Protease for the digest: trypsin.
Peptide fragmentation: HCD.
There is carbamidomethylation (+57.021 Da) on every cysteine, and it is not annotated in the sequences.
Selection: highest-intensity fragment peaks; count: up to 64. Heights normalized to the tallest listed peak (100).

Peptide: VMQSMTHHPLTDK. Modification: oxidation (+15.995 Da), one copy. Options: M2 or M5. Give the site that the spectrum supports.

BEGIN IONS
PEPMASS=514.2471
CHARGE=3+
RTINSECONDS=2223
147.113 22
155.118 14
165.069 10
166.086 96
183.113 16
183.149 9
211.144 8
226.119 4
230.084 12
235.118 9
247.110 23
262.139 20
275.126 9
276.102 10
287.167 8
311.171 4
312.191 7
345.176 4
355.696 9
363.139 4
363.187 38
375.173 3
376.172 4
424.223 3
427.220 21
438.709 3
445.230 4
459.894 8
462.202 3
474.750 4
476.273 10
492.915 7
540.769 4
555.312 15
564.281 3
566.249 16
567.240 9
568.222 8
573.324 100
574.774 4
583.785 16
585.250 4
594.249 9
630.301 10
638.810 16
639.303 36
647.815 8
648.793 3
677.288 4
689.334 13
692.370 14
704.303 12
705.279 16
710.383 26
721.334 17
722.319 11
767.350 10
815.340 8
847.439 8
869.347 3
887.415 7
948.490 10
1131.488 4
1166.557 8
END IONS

M2 fits b2 at 247.110, y10++ at 583.785 and y10 at 1166.557; the alternative, M5, fails to. The modification is assigned to M2: VM[Oxidation]QSMTHHPLTDK.

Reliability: 99%
What each peak is:
147.113	y1
262.139	y2
363.187	y3
476.273	y4
573.324	y5
287.167	y5++
710.383	y6
355.696	y6++
847.439	y7
424.223	y7++
948.490	y8
474.750	y8++
1166.557	y10
583.785	y10++
647.815	y11++
721.334	y12++
247.110	b2
375.173	b3
462.202	b4
345.176	y3-H2O
555.312	y5-H2O
692.370	y6-H2O
574.774	y10-H2O++
638.810	y11-H2O++
639.303	y11-NH3++
689.334	y12-CH4SO++
183.113	b2-CH4SO
311.171	b3-CH4SO
767.350	b7-CH4SO
492.915	parent-CH4SO+++
183.149	internal-PL-CO
211.144	internal-PL
235.118	internal-HP
275.126	internal-HH
276.102	internal-M[Oxidation]Q
312.191	internal-PLT
376.172	internal-THH
427.220	internal-PLTD